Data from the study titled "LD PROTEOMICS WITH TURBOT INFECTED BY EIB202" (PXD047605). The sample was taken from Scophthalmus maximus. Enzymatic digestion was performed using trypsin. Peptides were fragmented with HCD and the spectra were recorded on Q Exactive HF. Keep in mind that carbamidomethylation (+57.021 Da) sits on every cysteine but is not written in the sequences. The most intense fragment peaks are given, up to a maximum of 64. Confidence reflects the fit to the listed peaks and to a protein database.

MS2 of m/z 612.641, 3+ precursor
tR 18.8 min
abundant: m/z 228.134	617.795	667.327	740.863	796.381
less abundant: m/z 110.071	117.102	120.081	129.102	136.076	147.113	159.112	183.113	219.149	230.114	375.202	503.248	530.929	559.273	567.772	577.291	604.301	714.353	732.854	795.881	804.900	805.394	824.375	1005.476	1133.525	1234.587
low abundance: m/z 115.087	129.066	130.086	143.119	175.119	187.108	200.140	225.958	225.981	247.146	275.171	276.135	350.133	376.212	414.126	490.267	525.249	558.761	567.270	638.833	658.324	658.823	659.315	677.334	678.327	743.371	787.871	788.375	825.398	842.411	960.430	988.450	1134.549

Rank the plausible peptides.
- GAVQFVTQYQHSNTQK (prob. 0.99)

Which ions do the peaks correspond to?
Imm-H at 110.071 | Imm-F at 120.081 | b2 at 129.066 | y1-H2O at 129.102 | y1-NH3 at 130.086 | Imm-Y at 136.076 | y1 at 147.113 | a3 at 200.140 | int FV-CO at 219.149 | b3 at 228.134 | int TQ at 230.114 | int FV at 247.146 | y2 at 275.171 | int QF at 276.135 | int VQF at 375.202 | y4 at 490.267 | y9-NH3++ at 558.761 | y9++ at 567.270 | y9++ 13C at 567.772 | y5 at 577.291 | y10++ at 617.795 | y11-H2O++ at 658.324 | y11-H2O++ 13C at 658.823 | y11++ at 667.327 | y6 at 714.353 | y12++ at 740.863 | y13-H2O++ at 795.881 | y13-NH3++ at 796.381 | y13++ at 804.900 | y7 at 842.411 | y8-NH3 at 988.450 | y8 at 1005.476 | y9 at 1133.525 | y10 at 1234.587

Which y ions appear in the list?
y1, y2, y4, y5, y6, y7, y8, y9, y10, y11, y12 and y13.